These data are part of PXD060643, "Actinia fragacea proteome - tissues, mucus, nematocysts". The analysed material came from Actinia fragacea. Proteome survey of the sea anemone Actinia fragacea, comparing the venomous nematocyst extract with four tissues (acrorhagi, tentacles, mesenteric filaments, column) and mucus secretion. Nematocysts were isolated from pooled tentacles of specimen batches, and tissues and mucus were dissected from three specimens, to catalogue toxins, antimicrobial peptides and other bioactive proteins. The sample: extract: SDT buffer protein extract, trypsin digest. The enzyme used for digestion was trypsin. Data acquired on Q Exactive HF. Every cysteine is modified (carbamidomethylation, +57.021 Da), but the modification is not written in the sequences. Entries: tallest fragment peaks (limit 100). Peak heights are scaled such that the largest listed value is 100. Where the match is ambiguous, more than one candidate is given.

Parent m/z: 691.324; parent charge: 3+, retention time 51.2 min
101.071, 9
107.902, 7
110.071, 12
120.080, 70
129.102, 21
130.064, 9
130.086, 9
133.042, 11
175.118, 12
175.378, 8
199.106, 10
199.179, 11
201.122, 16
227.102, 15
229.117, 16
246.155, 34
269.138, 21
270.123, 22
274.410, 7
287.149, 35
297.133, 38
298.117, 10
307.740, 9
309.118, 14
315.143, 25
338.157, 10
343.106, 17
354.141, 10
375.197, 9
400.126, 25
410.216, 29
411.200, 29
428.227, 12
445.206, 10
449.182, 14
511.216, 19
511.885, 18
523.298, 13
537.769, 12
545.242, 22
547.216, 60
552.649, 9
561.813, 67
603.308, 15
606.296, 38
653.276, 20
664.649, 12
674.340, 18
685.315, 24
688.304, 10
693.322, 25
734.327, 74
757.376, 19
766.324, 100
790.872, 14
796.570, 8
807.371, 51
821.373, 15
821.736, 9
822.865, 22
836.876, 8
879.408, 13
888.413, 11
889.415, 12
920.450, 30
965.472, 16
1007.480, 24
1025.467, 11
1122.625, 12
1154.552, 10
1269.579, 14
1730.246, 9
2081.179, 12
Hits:
- QWILPETDHMM[Oxidation]AVEEAR, probability 70%
- QWILPETDHM[Oxidation]MAVEEAR, probability 25%
Protein: Reticulocalbin-3 (LOC116294961, A0A6P8HQ76)
Position in protein: 251-267
Ion assignments for the leading candidate: 766.32 is y13²⁺ | 734.33 is y13-CH4SO²⁺ | 297.13 is b2-H2O | 287.15 is a2 | 246.16 is y2 | 410.22 is b3-H2O | 315.14 is b2 | 685.32 is precursor-H2O³⁺ | 545.24 is y9²⁺ | 822.87 is y14²⁺ | 653.28 is y11²⁺ | 757.38 is y7-CH4SO | 674.34 is y6 | 965.47 is b8-H2O | 603.31 is y5 | 821.37 is y7 | 790.87 is y14-CH4SO²⁺ | 523.30 is b4-H2O | 879.41 is y15²⁺ | 175.12 is y1 | 110.07 is immonium H | 428.23 is b3 | 298.12 is b2-NH3 | 354.14 is int TDH | 101.07 is a1 | 375.20 is y3